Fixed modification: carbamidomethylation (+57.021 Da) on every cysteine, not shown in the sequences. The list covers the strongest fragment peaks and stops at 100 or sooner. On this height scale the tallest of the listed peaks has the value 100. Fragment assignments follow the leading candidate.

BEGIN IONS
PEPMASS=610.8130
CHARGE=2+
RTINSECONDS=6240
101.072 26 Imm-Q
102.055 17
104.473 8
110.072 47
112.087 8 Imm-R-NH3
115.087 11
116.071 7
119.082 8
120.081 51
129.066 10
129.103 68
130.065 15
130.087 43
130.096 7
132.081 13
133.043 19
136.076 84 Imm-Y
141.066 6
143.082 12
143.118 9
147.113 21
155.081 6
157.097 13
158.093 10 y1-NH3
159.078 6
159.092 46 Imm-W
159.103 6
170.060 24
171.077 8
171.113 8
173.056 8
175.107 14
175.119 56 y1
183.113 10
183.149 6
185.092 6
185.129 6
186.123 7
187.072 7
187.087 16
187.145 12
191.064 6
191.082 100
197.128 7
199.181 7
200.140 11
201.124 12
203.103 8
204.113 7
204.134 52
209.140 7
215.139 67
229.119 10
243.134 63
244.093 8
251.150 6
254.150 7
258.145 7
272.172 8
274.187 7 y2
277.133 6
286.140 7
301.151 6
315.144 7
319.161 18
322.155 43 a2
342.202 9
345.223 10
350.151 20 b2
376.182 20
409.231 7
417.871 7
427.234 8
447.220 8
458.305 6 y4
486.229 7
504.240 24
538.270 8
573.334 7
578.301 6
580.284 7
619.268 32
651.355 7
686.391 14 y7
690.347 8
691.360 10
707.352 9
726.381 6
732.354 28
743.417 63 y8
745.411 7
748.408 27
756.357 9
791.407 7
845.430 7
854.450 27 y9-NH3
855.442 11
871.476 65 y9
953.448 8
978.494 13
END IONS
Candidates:
#1 YWQGGGNALVR | 99%
Modified residues: none; Molecular formula: C55H81N17O15; Cleavages seen: 6 of 10; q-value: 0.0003; Protein match: Cystathionine beta-lyase (metC_4, A0ABR4RFG1); Residues: 362-372; Organism: Bordetella bronchiseptica; Residues the ladder does not order: Y1-W2, G5-N7, A8-L9

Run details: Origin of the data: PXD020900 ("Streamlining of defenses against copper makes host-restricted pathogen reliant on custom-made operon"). Species sampled: Bordetella bronchiseptica. Experimental condition: material: cells; medium: Stainer-Scholte medium. The peptides come from proteins digested with trypsin. Tandem mass spectra were obtained on Q Exactive.